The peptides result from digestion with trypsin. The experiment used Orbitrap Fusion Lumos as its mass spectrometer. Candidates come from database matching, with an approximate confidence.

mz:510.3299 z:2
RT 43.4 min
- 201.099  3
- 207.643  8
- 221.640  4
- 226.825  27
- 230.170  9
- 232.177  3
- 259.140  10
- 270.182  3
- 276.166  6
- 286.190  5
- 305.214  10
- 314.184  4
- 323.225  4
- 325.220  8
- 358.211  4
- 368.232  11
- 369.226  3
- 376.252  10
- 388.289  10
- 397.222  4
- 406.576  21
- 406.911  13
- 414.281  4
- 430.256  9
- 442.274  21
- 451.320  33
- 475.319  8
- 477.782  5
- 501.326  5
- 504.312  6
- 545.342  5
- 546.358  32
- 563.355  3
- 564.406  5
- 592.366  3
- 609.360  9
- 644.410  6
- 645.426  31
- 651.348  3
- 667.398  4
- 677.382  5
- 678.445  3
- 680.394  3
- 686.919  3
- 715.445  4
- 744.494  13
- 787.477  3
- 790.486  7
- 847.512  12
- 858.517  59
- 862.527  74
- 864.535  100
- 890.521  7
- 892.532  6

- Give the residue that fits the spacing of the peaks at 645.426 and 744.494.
  The spacing comes out at 99.068. That corresponds to valine (V), residue mass 99.068.

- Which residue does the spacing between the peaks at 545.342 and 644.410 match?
  A gap of 99.068 fits valine (V), residue mass 99.068.

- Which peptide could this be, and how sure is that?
  (+304.21)-AVAVVTR (0.95)

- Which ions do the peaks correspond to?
  546.358 [b3] | 645.426 [b4] | 744.494 [b5] | 305.214 [whole tag] | 259.140 [y2-NH3] | 376.252 [b1] | 475.319 [b2] | 644.410 [y6] | 276.166 [y2] | 501.326 [precursor-H2O++] | 545.342 [y5] | 358.211 [y3-NH3]

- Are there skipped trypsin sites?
  There are none.

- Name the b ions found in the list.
  b1, b2, b3, b4 and b5.

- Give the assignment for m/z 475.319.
  m/z 475.319 is labelled b2, which refers to the first 2 residues (AV), charge 1+.

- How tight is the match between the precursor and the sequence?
  The theoretical m/z is 510.3303, which gives an error of -0.7 ppm.